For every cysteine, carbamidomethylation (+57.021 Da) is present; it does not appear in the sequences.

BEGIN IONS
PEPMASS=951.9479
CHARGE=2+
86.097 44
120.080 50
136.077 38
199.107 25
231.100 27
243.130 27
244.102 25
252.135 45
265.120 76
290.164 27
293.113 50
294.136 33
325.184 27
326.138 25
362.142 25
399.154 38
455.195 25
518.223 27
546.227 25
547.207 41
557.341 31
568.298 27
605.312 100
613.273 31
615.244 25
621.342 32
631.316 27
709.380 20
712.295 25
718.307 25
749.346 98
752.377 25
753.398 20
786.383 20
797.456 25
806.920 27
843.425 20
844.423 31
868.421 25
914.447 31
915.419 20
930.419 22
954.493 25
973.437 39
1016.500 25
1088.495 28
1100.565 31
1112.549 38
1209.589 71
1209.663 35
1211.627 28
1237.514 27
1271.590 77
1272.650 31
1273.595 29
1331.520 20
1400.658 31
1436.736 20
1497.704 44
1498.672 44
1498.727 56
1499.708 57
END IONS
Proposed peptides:
#1 EYLPEGDFSIMTEMLK - high, 90%
PTMs: none | Chemical formula: C85H131N17O28S2 | Error: +1.1 ppm | Matched intensity: 26% | Backbone bonds with an ion: 5 of 15 | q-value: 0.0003 | Source protein: Wings apart-like protein homolog (WAPL, Q7Z5K2) | Position in protein: 1145-1160 | Taxon: Homo sapiens | Residues whose order the peaks leave open: E1-Y2, G6-I10, M11-K16
Ions assigned:
| m/z | ion |
|---|---|
| 752.377 | y6 |
| 1271.590 | y11 |
| 1400.658 | y12 |
| 1497.704 | y13 |
| 749.346 | y13^2 |
| 293.113 | b2 |
| 265.120 | a2 |
| 399.154 | int PEGD |
| 86.097 | L/I immonium |
| 120.080 | F immonium |
| 136.077 | Y immonium |

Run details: The sample analysed here came from Homo sapiens. Experimental condition: material: induced pluripotent stem cells; strain: 32R1-P32. The digesting enzyme was trypsin. Note that the instrument was TripleTOF 5600.